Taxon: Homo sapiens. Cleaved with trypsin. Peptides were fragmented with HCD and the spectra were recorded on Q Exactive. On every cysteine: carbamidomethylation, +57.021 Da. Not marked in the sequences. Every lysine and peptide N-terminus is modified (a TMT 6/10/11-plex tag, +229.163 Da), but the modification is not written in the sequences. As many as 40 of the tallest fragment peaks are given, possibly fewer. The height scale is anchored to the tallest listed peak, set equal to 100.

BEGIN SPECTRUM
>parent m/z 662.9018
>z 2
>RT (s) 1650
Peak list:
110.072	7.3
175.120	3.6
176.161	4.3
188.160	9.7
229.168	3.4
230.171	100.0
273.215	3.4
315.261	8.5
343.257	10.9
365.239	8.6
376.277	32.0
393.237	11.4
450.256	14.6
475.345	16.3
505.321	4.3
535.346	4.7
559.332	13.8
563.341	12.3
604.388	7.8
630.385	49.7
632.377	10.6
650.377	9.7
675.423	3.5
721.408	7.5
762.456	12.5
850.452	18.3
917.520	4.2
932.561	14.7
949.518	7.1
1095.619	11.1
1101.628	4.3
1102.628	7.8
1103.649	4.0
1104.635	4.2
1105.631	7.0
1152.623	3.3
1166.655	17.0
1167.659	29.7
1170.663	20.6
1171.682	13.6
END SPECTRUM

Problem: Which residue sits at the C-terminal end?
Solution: That is lysine (K).

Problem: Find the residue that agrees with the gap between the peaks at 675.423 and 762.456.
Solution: They sit 87.033 apart, and that matches serine (S) (residue mass 87.032).

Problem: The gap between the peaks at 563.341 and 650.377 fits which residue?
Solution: The gap comes to 87.036. The residue that fits is serine (S), residue mass 87.032.

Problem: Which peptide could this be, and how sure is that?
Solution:
#1 YGLSAEVK 99%

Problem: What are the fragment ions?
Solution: 230.171 -> intact tag | 376.277 -> y1 | 850.452 -> b6 | 475.345 -> y2 | 932.561 -> y7 | 450.256 -> b2 | 762.456 -> y5 | 563.341 -> b3 | 393.237 -> b1 | 650.377 -> b4 | 365.239 -> a1 | 604.388 -> y3 | 721.408 -> b5 | 949.518 -> b7 | 535.346 -> a3 | 675.423 -> y4

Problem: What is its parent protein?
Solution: Calponin-1 (CNN1, P51911), residues 12 to 19; number of other genes with the same peptide: 2.

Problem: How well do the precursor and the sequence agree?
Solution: +6.5 ppm, based on a calculated m/z of 662.8975.

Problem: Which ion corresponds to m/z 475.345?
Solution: It is y2 at m/z 475.345: the last 2 residues (VK), charge 1+.